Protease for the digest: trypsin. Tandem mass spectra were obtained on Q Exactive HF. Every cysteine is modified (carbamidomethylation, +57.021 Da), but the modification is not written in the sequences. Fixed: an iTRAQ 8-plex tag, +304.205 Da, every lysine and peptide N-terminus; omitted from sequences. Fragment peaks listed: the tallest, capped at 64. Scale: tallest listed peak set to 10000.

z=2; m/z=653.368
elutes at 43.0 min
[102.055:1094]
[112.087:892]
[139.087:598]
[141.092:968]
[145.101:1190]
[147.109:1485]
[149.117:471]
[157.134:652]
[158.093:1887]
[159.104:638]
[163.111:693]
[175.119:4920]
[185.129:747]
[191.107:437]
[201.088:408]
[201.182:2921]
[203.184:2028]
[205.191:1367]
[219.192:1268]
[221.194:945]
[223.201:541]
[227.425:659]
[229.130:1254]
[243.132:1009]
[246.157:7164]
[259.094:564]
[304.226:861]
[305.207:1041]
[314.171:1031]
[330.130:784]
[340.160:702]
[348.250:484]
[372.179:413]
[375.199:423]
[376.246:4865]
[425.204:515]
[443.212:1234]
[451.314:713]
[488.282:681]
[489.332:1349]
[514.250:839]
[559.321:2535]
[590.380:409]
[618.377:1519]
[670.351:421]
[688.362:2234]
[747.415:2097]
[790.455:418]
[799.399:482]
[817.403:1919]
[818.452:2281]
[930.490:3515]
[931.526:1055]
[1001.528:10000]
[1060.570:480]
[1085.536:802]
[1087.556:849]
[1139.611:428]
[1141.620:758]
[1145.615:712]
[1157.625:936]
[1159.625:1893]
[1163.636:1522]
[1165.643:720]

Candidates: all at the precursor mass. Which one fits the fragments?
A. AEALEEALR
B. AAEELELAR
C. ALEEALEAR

Chosen: C (ALEEALEAR). b and y ions that find a matching peak: 5 for A, 7 for B and 15 for C.

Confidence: 0.99
Annotated peaks:
E immonium 102.055
R-NH3 immonium 112.087
internal-AL-CO 157.134
y1-NH3 158.093
y1 175.119
internal-AL 185.129
internal-EA 201.088
y2-NH3 229.130
internal-LE 243.132
y2 246.157
internal-EE 259.094
internal-EAL 314.171
internal-EEA 330.130
a1 348.250
internal-LEE 372.179
y3 375.199
b1 376.246
internal-LEEA 443.212
y4 488.282
b2 489.332
y5 559.321
a3 590.380
b3 618.377
y6-H2O 670.351
y6 688.362
b4 747.415
a5 790.455
y7-H2O 799.399
y7 817.403
b5 818.452
y8 930.490
b6 931.526
b7 1060.570